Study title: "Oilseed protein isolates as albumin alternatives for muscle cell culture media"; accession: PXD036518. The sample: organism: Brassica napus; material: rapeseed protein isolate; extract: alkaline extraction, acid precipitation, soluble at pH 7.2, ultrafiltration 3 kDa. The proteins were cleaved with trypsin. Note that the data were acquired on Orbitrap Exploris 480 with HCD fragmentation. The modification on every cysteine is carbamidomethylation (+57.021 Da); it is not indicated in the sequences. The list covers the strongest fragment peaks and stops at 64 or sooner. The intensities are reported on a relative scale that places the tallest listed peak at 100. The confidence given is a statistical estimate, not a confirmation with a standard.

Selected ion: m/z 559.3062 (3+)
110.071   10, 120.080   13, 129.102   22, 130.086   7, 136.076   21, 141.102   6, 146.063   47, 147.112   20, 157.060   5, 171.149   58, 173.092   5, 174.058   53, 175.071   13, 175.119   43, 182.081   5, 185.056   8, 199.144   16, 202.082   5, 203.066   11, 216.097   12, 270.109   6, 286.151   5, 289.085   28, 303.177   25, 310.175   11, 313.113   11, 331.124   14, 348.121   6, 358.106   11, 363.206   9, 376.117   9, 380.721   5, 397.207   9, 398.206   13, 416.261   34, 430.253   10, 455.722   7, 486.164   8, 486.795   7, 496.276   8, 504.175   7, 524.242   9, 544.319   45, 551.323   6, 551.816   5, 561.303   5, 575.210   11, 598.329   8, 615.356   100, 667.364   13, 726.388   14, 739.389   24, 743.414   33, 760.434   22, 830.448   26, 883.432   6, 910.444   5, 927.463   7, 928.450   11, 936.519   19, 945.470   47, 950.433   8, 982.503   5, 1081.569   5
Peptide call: VVSGPGDKPMIVVSYK
Chance of being right: 0.98
Runners-up: none
Theoretical neutral mass: 1674.9015 Da
Error: -2.8 ppm
Intensity explained: 22%
Backbone bonds with an ion: 8 of 15
Observed mass: 1674.897 Da
Residues whose order the peaks leave open: S3-G4, P5-K8, P9-I11
Fragment matches:
129.102	y1-H2O
130.086	y1-NH3
136.076	immonium Y
147.112	y1
171.149	a2
199.144	b2
310.175	y2
397.207	y3
496.276	y4
667.364	y12++
739.389	y14++
936.519	y8
1081.569	b11